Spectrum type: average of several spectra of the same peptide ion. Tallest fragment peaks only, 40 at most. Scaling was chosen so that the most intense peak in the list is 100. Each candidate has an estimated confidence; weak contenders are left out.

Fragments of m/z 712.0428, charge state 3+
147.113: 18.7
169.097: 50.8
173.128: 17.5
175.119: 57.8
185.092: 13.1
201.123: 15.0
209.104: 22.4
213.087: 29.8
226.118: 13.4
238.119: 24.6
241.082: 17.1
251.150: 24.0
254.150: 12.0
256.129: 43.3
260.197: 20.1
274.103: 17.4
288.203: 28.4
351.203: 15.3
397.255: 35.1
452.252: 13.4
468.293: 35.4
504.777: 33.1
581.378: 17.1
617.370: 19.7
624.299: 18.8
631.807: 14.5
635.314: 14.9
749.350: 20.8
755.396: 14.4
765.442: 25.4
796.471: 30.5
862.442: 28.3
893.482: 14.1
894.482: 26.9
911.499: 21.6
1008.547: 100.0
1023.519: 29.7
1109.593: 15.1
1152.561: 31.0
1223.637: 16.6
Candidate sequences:
* GVPASLTN(+0.98)GINTPDSQIAHLK, firm, 98%
Modified residues: deamidation on N8
Calculated mass: 2133.1066 Da
Matched intensity: 41%
Backbone bonds with an ion: 10 of 20
Residues the ladder does not order: G1-P3, A4-N11, S15-Q16
Annotated peaks: 147.113 (y1) | 260.197 (y2) | 397.255 (y3) | 468.293 (y4) | 581.378 (y5) | 796.471 (y7) | 1008.547 (y9) | 504.777 (y9^2) | 1109.593 (y10) | 254.150 (b3) | 1223.637 (b13) | 238.119 (internal-PAS-H2O) | 256.129 (internal-PAS) | 274.103 (internal-TN(+0.98)G)

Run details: The sample was taken from Escherichia coli. Precursors were fragmented using HCD.